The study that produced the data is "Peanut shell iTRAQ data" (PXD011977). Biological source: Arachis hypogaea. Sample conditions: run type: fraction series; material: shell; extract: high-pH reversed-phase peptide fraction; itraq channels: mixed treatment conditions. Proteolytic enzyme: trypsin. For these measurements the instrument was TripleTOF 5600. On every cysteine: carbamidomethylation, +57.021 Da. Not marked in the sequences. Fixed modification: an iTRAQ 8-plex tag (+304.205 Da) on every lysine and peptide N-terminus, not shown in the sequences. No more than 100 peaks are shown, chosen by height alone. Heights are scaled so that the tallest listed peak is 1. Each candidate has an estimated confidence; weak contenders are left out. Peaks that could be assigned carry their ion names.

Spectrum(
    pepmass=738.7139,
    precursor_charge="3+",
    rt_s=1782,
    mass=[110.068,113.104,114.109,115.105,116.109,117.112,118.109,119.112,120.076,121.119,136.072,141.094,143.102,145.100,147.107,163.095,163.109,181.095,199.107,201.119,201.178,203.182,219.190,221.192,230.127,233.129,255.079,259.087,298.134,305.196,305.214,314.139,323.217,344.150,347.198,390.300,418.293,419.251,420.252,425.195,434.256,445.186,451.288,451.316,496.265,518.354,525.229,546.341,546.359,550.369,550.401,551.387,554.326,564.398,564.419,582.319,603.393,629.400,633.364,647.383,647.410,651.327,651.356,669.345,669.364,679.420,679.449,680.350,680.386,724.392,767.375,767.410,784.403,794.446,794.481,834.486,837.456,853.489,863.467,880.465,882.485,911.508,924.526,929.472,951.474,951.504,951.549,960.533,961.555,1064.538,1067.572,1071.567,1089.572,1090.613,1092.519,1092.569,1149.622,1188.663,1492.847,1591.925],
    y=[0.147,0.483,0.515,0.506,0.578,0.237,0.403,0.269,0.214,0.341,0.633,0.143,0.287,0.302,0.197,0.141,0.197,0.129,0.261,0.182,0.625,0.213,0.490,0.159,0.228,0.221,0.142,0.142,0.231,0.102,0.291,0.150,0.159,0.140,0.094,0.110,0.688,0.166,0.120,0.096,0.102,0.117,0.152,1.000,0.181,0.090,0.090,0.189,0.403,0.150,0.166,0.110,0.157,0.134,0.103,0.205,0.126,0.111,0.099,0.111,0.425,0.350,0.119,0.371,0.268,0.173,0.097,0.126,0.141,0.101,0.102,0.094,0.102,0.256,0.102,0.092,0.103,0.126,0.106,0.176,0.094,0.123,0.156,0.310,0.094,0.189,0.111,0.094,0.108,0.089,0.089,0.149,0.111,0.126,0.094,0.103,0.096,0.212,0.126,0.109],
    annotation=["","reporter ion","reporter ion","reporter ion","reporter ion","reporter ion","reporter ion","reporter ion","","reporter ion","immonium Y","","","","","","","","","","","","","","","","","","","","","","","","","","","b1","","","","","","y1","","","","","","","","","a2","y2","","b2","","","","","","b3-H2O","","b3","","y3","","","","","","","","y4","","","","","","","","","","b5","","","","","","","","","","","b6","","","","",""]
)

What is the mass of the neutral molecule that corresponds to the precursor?
2213.120 Da, where the mass equals 3 times (m/z − 1.00728).

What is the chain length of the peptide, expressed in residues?
The peptide is 13 residues long.

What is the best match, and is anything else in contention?
NYSPYYNTIDDLK
How sure: 99%
Other possibilities: -